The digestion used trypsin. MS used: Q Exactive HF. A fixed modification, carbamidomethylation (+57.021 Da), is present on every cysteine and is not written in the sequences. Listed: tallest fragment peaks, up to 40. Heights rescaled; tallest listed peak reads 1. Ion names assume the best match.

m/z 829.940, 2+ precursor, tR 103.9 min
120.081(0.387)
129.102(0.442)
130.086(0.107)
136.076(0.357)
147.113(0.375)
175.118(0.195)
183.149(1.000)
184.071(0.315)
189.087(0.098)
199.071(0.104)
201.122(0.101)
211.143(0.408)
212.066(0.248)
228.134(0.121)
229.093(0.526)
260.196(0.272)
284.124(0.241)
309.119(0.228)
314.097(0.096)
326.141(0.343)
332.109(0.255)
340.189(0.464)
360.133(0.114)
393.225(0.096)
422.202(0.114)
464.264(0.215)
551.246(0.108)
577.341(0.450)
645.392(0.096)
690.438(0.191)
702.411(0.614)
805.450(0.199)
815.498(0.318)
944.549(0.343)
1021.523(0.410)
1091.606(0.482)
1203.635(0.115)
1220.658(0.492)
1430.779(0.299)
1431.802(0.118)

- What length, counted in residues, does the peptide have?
  Its length is 15 residues.

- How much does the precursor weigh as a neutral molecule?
  Subtract 1.00728 from the m/z and multiply the result by 2: 1657.865 Da.

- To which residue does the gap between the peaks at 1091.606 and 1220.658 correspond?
  The two peaks differ by 129.052; this matches glutamate (E), residue mass 129.043.

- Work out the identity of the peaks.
  120.08 [F immonium], 129.10 [y1-H2O+], 130.09 [y1-NH3+], 147.11 [y1+], 183.15 [PI-CO internal], 211.14 [PI internal], 212.07 [b2-NH3+], 228.13 [QV internal], 229.09 [b2+], 260.20 [y2+], 309.12 [b3-NH3+], 326.14 [b3+], 340.19 [PIE internal], 422.20 [b4-NH3+], 464.26 [y9-NH3++], 551.25 [b5-NH3+], 645.39 [y6+], 702.41 [y7+], 815.50 [y8+], 944.55 [y9+], 1091.61 [y10+], 1203.64 [y11-NH3+], 1220.66 [y11+], 1430.78 [y13+]

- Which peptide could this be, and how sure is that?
  1. NNPIEFELGTGQVIK [confident]

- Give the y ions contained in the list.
  y1, y2, y6, y7, y8, y9, y10, y11 and y13.

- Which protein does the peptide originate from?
  peptidylprolyl isomerase (LOC100499966, A0A0R0FW30), residues 77 to 91 (other genes whose proteins hold it: 3).

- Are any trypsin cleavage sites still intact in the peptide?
  No.

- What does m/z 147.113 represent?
  The signal at m/z 147.113 corresponds to y1+, namely the last residue (K), charge 1+.